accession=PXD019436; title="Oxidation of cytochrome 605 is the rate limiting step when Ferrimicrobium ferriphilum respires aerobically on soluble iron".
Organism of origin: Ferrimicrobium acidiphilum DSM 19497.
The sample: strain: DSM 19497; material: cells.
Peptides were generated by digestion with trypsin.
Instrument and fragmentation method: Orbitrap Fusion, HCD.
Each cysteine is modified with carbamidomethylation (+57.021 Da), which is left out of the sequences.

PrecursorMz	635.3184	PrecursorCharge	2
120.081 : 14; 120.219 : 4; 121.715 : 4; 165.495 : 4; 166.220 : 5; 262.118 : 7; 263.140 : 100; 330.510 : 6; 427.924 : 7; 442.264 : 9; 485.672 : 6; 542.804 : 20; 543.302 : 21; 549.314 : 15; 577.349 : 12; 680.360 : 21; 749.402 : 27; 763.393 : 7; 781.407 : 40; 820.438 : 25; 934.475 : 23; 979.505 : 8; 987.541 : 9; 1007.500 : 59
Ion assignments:
120.081	imm. F
263.140	y2
549.314	b6
680.360	b7
763.393	b8-H2O
781.407	b8
979.505	a10
1007.500	b10
Proposed peptide: VAGIAHMTPEPF
Match probability: 0.90
Modifications: none
Error: -0.1 ppm
From protein: Putative formate dehydrogenase (FEAC_13830, A0A0D8FUU6)
Protein's organism: Ferrimicrobium acidiphilum
Observed mass: 1268.622 Da
Specificity: one end was not made by the enzyme
Order taken from the database: V1-H6, P9-E10, P11-F12